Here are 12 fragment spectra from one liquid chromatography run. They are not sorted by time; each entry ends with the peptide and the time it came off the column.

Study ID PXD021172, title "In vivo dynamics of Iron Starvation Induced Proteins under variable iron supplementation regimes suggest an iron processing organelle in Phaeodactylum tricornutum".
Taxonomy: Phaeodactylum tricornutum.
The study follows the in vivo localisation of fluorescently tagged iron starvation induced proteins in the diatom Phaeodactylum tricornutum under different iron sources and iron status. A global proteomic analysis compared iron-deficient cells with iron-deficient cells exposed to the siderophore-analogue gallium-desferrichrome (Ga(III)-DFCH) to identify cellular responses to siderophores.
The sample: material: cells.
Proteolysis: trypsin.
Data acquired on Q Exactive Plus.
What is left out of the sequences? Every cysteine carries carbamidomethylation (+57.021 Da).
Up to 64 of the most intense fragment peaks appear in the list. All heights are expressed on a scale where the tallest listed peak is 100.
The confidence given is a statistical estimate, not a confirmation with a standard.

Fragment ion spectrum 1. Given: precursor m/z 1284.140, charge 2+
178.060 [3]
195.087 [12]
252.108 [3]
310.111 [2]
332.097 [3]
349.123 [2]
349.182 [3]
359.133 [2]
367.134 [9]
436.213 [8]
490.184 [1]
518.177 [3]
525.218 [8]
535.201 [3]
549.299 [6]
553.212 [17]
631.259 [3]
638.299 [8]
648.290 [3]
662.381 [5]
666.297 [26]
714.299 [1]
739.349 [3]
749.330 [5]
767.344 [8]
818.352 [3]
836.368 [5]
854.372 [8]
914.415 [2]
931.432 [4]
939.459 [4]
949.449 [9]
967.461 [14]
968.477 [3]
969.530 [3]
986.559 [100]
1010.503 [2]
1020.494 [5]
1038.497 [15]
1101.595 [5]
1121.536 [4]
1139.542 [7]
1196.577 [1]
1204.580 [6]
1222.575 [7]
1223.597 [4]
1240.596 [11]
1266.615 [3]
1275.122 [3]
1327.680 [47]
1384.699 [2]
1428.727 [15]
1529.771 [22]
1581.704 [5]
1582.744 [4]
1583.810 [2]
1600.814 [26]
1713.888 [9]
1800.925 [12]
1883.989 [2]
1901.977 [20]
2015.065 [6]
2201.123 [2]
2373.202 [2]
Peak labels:
m/z 349.182: y3
m/z 436.213: y4
m/z 549.299: y5
m/z 662.381: y6
m/z 986.559: y9
m/z 1101.595: y10
m/z 1327.680: y12
m/z 1428.727: y13
m/z 1529.771: y14
m/z 1600.814: y15
m/z 1713.888: y16
m/z 1800.925: y17
m/z 1901.977: y18
m/z 2015.065: y19
m/z 2201.123: y20
m/z 2373.202: y22
m/z 195.087: b2
m/z 252.108: b3
m/z 367.134: b4
m/z 553.212: b5
m/z 666.297: b6
m/z 767.344: b7
m/z 854.372: b8
m/z 967.461: b9
m/z 1038.497: b10
m/z 1139.542: b11
m/z 1240.596: b12
m/z 1581.704: b15
m/z 969.530: y9-NH3
m/z 349.123: b4-H2O
m/z 535.201: b5-H2O
m/z 648.290: b6-H2O
m/z 749.330: b7-H2O
m/z 836.368: b8-H2O
m/z 949.449: b9-H2O
m/z 1020.494: b10-H2O
m/z 1121.536: b11-H2O
m/z 1222.575: b12-H2O
m/z 525.218: a5
m/z 638.299: a6
m/z 739.349: a7
m/z 939.459: a9
m/z 1010.503: a10
m/z 1275.122: precursor-H2O^2+
m/z 310.111: int. HGD
m/z 359.133: int. GDW
Potential peptides:
#1 GHGDWITSLATTPEDPNLLLSSSR	firm, 99%
RT: 68.0 min

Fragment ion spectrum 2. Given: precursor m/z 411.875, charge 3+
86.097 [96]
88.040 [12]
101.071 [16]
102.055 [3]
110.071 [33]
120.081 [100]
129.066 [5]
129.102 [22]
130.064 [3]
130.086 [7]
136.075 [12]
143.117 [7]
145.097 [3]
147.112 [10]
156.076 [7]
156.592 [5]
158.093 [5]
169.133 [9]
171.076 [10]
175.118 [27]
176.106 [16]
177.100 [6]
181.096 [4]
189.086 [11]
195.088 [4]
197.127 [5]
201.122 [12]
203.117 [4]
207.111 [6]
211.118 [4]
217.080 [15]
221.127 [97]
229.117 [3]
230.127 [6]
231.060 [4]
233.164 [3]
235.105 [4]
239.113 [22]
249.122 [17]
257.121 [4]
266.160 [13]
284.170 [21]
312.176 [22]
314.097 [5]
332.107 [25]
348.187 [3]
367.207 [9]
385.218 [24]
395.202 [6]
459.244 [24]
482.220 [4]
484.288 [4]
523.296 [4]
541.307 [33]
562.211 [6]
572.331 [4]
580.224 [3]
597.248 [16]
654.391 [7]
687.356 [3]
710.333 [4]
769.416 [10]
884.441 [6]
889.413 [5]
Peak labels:
m/z 147.112: y1
m/z 284.170: y2
m/z 385.218: y3
m/z 484.288: y4
m/z 541.307: y5
m/z 654.391: y6
m/z 769.416: y7
m/z 884.441: y8
m/z 249.122: b2
m/z 580.224: b5
m/z 129.102: y1-H2O
m/z 130.086: y1-NH3
m/z 266.160: y2-H2O
m/z 367.207: y3-H2O
m/z 523.296: y5-H2O
m/z 562.211: b5-H2O
m/z 221.127: a2
m/z 189.086: int. TD-CO
m/z 201.122: int. VT
m/z 211.118: int. TH-CO
m/z 217.080: int. TD
m/z 229.117: int. DL
m/z 231.060: int. DD
m/z 239.113: int. TH
m/z 314.097: int. TDD-H2O
m/z 332.107: int. TDD
m/z 395.202: int. GVTH
m/z 86.097: imm. L/I
m/z 88.040: imm. D
m/z 110.071: imm. H
m/z 120.081: imm. F
Potential peptides:
#1 TFTDDLGVTHK	firm, 99%
Probable second peptide in the scan: M[Oxidation]PVSDDLFHR/3 at m/z 411.53, with y1 175.118, y2 312.176, y3 459.244, y4 572.331, y5 687.356, y7 889.413
RT: 31.1 min

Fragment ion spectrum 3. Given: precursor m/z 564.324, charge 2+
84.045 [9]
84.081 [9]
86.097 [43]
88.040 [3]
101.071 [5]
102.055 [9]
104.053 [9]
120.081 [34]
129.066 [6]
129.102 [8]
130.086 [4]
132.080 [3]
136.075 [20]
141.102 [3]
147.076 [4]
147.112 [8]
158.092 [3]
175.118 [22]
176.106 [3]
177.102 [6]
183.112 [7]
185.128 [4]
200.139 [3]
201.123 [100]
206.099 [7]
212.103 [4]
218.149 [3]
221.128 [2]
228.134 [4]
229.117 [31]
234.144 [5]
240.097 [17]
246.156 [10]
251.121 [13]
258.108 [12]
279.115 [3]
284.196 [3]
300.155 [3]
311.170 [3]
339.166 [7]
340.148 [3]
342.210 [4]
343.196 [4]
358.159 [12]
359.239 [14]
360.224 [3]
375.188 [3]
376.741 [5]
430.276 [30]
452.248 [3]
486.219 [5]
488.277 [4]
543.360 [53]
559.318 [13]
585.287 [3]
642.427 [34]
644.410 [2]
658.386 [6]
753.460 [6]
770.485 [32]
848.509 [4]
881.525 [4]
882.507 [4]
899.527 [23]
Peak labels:
m/z 175.118: y1
m/z 246.156: y2
m/z 359.239: y3
m/z 430.276: y4
m/z 543.360: y5
m/z 642.427: y6
m/z 770.485: y7
m/z 899.527: y8
m/z 229.117: b2
m/z 358.159: b3
m/z 486.219: b4
m/z 585.287: b5
m/z 158.092: y1-NH3
m/z 342.210: y3-NH3
m/z 753.460: y7-NH3
m/z 881.525: y8-H2O
m/z 340.148: b3-H2O
m/z 88.040: a1
m/z 201.123: a2
m/z 185.128: int. LA
m/z 200.139: int. QV-CO
m/z 228.134: int. QV
m/z 240.097: int. EQ-H2O
m/z 258.108: int. EQ
m/z 284.196: int. VLA
m/z 84.045: imm. E-H2O
m/z 86.097: imm. L/I
m/z 101.071: imm. Q
m/z 102.055: imm. E
Potential peptides:
#1 DLEQVLALAR	firm, 99%
RT: 68.3 min

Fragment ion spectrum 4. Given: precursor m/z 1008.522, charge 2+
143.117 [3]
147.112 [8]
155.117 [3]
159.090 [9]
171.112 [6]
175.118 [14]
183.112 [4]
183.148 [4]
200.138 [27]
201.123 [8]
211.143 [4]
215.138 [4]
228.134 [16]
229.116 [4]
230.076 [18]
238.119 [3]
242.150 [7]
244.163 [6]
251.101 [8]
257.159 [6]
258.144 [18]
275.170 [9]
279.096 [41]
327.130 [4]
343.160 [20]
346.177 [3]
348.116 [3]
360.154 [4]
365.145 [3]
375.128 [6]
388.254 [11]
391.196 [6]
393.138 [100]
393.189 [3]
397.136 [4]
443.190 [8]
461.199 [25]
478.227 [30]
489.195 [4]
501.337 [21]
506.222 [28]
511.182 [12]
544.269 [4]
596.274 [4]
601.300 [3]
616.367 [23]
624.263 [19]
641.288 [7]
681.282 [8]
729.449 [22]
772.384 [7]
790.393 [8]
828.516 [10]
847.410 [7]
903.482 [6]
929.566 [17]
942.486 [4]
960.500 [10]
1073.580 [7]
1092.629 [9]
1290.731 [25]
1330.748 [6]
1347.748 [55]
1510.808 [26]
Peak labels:
m/z 147.112: y1
m/z 275.170: y2
m/z 388.254: y3
m/z 501.337: y4
m/z 616.367: y5
m/z 729.449: y6
m/z 828.516: y7
m/z 929.566: y8
m/z 1092.629: y9
m/z 1290.731: y11
m/z 1347.748: y12
m/z 1510.808: y13
m/z 279.096: b2
m/z 393.138: b3
m/z 506.222: b4
m/z 257.159: y2-H2O
m/z 258.144: y2-NH3
m/z 375.128: b3-H2O
m/z 489.195: b4-NH3
m/z 251.101: a2
m/z 365.145: a3
m/z 478.227: a4
m/z 183.112: int. TV-H2O
m/z 200.138: int. NL-CO
m/z 201.123: int. TV
m/z 228.134: int. NL
m/z 229.116: int. LD
m/z 230.076: int. DN
m/z 242.150: int. LQ
m/z 343.160: int. DNL
m/z 391.196: int. NLY
Potential peptides:
#1 YDNLYGPTYTVLDLLQK	firm, 99%
RT: 81.1 min

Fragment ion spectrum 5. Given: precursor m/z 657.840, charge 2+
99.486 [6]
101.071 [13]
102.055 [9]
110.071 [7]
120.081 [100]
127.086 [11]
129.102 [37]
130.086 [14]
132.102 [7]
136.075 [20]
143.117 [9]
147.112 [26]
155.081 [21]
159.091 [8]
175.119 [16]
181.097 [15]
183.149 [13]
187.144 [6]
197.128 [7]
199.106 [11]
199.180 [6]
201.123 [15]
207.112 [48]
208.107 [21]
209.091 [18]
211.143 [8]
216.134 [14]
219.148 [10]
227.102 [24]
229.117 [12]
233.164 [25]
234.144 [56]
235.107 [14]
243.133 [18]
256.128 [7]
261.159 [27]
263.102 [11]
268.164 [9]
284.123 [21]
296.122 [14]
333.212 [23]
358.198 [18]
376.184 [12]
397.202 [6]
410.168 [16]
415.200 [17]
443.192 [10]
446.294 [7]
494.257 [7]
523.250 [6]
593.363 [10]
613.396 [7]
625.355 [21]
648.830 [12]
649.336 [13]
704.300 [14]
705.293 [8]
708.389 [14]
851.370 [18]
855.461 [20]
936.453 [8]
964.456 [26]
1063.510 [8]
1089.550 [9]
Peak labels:
m/z 147.112: y1
m/z 234.144: y2
m/z 333.212: y3
m/z 446.294: y4
m/z 593.363: y5
m/z 708.389: y6
m/z 855.461: y7
m/z 1089.550: y9
m/z 129.102: y1-H2O
m/z 130.086: y1-NH3
m/z 216.134: y2-H2O
m/z 208.107: b2-H2O
m/z 209.091: b2-NH3
m/z 296.122: b3-NH3
m/z 443.192: b4-NH3
m/z 704.300: b6-H2O
m/z 851.370: b7-H2O
m/z 964.456: b8-H2O
m/z 1063.510: b9-H2O
m/z 101.071: a1
m/z 648.830: precursor-H2O^2+
m/z 207.112: int. SF-CO
m/z 233.164: int. FL-CO
m/z 235.107: int. SF
m/z 261.159: int. FL
m/z 263.102: int. FD
m/z 376.184: int. DFL
m/z 410.168: int. FFD
m/z 523.250: int. FDFL
m/z 120.081: imm. F
m/z 649.336: precursor-H2O^2+ isotope
Potential peptides:
#1 QPSFFDFLVSK	firm, 99%
RT: 76.0 min

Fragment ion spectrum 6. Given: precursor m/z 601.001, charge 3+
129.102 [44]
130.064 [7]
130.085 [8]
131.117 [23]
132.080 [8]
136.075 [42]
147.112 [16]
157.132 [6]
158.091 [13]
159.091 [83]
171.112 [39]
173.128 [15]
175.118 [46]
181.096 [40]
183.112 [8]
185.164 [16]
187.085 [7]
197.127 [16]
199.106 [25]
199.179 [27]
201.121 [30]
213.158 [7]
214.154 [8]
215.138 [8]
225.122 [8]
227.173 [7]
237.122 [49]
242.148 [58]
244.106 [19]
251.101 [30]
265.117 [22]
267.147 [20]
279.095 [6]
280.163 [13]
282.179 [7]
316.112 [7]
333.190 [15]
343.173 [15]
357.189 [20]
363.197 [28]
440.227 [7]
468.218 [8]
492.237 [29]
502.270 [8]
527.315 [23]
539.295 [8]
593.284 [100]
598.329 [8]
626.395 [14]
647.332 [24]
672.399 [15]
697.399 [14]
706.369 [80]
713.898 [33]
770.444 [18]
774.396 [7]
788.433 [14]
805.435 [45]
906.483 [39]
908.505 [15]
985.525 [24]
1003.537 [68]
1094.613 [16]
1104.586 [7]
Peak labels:
m/z 175.118: y1
m/z 363.197: y3
m/z 492.237: y4
m/z 593.284: y5
m/z 706.369: y6
m/z 805.435: y7
m/z 906.483: y8
m/z 1003.537: y9
m/z 502.270: y9^2+
m/z 1104.586: y10
m/z 242.148: b2
m/z 598.329: b5
m/z 697.399: b6
m/z 158.091: y1-NH3
m/z 985.525: y9-H2O
m/z 225.122: b2-NH3
m/z 214.154: a2
m/z 171.112: int. LG
m/z 173.128: int. VT-CO
m/z 181.096: int. TP-H2O
m/z 183.112: int. VT-H2O
m/z 185.164: int. VL-CO
m/z 197.127: int. LT-H2O
m/z 199.106: int. TP
m/z 201.121: int. VT
m/z 213.158: int. VL
m/z 215.138: int. LT
m/z 244.106: int. GW
m/z 343.173: int. GWV
m/z 357.189: int. LGW
m/z 159.091: imm. W
Potential peptides:
#1 IQLGWVTPTVLTETSR	firm, 99%
RT: 68.5 min

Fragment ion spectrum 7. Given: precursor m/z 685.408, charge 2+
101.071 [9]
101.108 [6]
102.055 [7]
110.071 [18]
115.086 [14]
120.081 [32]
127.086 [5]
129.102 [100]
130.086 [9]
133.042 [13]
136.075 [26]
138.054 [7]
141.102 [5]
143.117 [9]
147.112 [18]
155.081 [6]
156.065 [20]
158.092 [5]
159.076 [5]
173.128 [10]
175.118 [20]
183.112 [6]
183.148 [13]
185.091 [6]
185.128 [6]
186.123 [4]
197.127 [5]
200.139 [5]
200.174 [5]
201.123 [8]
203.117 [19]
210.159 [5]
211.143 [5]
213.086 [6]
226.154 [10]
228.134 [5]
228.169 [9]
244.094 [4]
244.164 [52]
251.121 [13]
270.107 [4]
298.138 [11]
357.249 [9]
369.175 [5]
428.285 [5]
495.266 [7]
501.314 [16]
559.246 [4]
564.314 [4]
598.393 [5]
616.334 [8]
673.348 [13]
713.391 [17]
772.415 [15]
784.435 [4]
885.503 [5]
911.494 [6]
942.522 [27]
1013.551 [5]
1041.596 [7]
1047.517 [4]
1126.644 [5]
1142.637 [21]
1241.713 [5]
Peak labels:
m/z 147.112: y1
m/z 244.164: y2
m/z 357.249: y3
m/z 616.334: y6
m/z 673.348: y7
m/z 772.415: y8
m/z 885.503: y9
m/z 942.522: y10
m/z 1041.596: y11
m/z 1142.637: y12
m/z 1241.713: y13
m/z 228.169: b2
m/z 428.285: b4
m/z 598.393: b6
m/z 1013.551: b11
m/z 1126.644: b12
m/z 129.102: y1-H2O
m/z 130.086: y1-NH3
m/z 226.154: y2-H2O
m/z 210.159: b2-H2O
m/z 211.143: b2-NH3
m/z 101.108: a1
m/z 200.174: a2
Potential peptides:
#1 KVTVGIVGGSDLPK	firm, 99%
RT: 32.7 min

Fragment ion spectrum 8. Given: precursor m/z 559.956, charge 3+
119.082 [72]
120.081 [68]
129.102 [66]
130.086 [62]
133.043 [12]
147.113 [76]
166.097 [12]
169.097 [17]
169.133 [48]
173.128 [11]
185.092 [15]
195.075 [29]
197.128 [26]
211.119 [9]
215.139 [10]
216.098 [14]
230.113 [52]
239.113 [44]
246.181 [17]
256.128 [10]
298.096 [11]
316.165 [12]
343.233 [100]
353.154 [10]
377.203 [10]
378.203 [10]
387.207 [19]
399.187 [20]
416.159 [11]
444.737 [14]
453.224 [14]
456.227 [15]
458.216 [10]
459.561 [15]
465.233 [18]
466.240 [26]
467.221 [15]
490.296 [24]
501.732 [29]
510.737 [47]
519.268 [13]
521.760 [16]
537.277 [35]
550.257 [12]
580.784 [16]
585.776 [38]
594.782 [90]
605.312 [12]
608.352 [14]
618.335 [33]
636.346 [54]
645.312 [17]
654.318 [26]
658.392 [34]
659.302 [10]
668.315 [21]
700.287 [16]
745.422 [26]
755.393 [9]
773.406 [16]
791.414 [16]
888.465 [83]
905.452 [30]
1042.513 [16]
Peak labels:
m/z 147.113: y1
m/z 246.181: y2
m/z 343.233: y3
m/z 658.392: y6
m/z 745.422: y7
m/z 905.452: y8
m/z 1042.513: y9
m/z 521.760: y9^2+
m/z 239.113: b2
m/z 353.154: b3
m/z 466.240: b4
m/z 537.277: b5
m/z 636.346: b6
m/z 773.406: b7
m/z 387.207: b7^2+
m/z 467.221: b8^2+
m/z 510.737: b9^2+
m/z 594.782: b11^2+
m/z 668.315: b12^2+
m/z 129.102: y1-H2O
m/z 130.086: y1-NH3
m/z 519.268: b5-H2O
m/z 618.335: b6-H2O
m/z 755.393: b7-H2O
m/z 378.203: b7-H2O^2+
m/z 458.216: b8-H2O^2+
m/z 501.732: b9-H2O^2+
m/z 550.257: b10-H2O^2+
m/z 585.776: b11-H2O^2+
m/z 211.119: a2
m/z 608.352: a6
m/z 169.097: int. PA
m/z 169.133: int. PV-CO
m/z 185.092: int. SP
m/z 197.128: int. PV
m/z 216.098: int. TN
m/z 256.128: int. SPA
m/z 298.096: int. HC
m/z 316.165: int. PAF
m/z 416.159: int. CSPA
m/z 120.081: imm. F
m/z 133.043: imm. C(cam)
Potential peptides:
#1 HTNIAVHCSPAFPVK	firm, 99%
Probable second peptide in the scan: TQPSVDLTEK/2 at m/z 559.29, with b2 230.113, y3 377.203, y5 605.312, y7 791.414, y8 888.465
RT: 25.1 min

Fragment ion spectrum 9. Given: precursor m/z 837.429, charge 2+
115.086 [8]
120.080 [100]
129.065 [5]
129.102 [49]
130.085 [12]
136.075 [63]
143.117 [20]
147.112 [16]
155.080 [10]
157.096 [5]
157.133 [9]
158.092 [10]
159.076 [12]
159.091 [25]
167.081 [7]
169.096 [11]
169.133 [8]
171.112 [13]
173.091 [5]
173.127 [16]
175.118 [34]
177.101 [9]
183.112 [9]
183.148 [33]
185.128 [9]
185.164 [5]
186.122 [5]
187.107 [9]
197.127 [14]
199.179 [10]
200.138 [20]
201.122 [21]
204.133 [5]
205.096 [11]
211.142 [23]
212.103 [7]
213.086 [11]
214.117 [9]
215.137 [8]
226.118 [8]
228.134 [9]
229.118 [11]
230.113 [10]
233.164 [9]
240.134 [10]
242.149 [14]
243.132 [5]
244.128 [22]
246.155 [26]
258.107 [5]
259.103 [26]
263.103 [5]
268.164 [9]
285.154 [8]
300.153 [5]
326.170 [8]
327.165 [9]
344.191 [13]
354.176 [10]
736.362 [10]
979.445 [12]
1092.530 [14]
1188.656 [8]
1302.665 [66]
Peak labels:
m/z 175.118: y1
m/z 246.155: y2
m/z 736.362: y6
m/z 979.445: y8
m/z 1092.530: y9
m/z 1302.665: y11
m/z 259.103: b3
m/z 158.092: y1-NH3
m/z 354.176: b4-H2O
m/z 120.080: imm. F
Potential peptides:
#1 GSNIPIINEFLDDAR	firm, 99%
RT: 75.5 min

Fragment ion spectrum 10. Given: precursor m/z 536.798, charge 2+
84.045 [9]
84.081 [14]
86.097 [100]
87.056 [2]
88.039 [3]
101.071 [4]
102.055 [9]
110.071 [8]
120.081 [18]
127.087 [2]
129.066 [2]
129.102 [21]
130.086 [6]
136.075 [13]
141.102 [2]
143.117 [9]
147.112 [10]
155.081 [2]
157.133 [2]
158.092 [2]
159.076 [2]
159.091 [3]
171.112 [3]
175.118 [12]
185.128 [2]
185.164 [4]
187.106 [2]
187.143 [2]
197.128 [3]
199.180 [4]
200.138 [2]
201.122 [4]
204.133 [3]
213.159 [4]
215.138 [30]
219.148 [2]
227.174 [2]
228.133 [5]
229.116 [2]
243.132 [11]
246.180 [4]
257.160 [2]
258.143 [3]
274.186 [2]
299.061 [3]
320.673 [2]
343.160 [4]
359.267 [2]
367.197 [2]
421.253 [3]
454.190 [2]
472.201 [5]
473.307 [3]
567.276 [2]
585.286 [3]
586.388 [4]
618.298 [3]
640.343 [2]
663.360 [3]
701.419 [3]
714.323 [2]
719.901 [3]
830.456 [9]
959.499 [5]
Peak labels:
m/z 147.112: y1
m/z 246.180: y2
m/z 359.267: y3
m/z 473.307: y4
m/z 586.388: y5
m/z 701.419: y6
m/z 830.456: y7
m/z 959.499: y8
m/z 243.132: b2
m/z 714.323: b6
m/z 129.102: y1-H2O
m/z 130.086: y1-NH3
m/z 215.138: a2
m/z 185.164: int. IV-CO
m/z 200.138: int. LN-CO
m/z 201.122: int. DL-CO
m/z 213.159: int. IV
m/z 228.133: int. LN
m/z 229.116: int. DL
m/z 343.160: int. DLN
m/z 472.201: int. EDLN
m/z 84.045: imm. E-H2O
m/z 84.081: imm. K-NH3
m/z 86.097: imm. L/I
m/z 87.056: imm. N
m/z 88.039: imm. D
m/z 102.055: imm. E
Potential peptides:
#1 LEEDLNIVK	firm, 99%
RT: 39.4 min

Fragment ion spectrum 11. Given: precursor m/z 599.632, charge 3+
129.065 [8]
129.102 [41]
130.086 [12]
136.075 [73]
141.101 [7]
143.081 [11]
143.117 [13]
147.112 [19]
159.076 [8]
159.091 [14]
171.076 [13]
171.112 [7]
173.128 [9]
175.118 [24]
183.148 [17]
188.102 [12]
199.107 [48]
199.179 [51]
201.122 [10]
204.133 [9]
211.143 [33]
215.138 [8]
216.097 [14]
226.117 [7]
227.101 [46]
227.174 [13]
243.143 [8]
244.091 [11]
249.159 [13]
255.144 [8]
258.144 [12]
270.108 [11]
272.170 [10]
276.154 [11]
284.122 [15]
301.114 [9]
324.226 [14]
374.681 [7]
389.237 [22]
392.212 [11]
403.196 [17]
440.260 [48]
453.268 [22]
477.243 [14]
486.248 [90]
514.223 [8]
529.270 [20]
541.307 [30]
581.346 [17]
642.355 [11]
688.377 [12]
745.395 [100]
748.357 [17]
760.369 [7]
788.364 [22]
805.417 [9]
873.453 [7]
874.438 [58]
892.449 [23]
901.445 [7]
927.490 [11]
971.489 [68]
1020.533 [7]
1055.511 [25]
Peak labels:
m/z 147.112: y1
m/z 392.212: y4
m/z 529.270: y5
m/z 642.355: y6
m/z 805.417: y7
m/z 892.449: y8
m/z 1055.511: y9
m/z 216.097: b2
m/z 129.102: y1-H2O
m/z 130.086: y1-NH3
m/z 874.438: y8-H2O
m/z 188.102: a2
m/z 301.114: int. NEG
m/z 136.075: imm. Y
Potential peptides:
#1 NTNEGLIYSYIHTGSK	firm, 99%
Probable second peptide in the scan: LLPEGFTPAPR/2 at m/z 599.34, with y1 175.118, b2 227.174, y2 272.170, b3 324.226, y4 440.260, b4 453.268, y5 541.307, y6 688.377, y7 745.395, y9 971.489
RT: 44.9 min

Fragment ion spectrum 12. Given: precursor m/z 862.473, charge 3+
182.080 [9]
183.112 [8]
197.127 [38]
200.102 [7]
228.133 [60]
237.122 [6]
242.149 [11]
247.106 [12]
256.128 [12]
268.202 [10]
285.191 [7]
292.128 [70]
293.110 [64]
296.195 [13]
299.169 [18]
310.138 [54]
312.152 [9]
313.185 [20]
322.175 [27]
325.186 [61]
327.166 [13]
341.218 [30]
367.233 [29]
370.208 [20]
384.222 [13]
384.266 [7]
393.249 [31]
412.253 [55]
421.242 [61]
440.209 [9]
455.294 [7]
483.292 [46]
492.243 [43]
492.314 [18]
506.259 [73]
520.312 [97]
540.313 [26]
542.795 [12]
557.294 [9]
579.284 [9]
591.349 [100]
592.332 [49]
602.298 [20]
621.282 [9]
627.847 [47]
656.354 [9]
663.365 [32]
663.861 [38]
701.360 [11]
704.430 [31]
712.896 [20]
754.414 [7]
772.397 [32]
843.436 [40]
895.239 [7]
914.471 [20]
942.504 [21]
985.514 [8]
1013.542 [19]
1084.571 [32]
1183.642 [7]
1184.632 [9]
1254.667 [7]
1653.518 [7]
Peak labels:
m/z 182.080: y1
m/z 310.138: y2
m/z 506.259: y4
m/z 621.282: y5
m/z 228.133: b3
m/z 341.218: b4
m/z 412.253: b5
m/z 483.292: b6
m/z 540.313: b7
m/z 942.504: b11
m/z 1013.542: b12
m/z 1084.571: b13
m/z 1183.642: b14
m/z 1254.667: b15
m/z 292.128: y2-H2O
m/z 293.110: y2-NH3
m/z 455.294: a6
m/z 200.102: int. AAG
m/z 242.149: int. AAV
m/z 312.152: int. DPV
m/z 313.185: int. LAAG
m/z 325.186: int. PVQ
m/z 440.209: int. DPVQ
Potential peptides:
#1 GAVLAAGAM[Oxidation]ALAAVAAVVAGSLLDPVQY	firm, 99%
RT: 108.0 min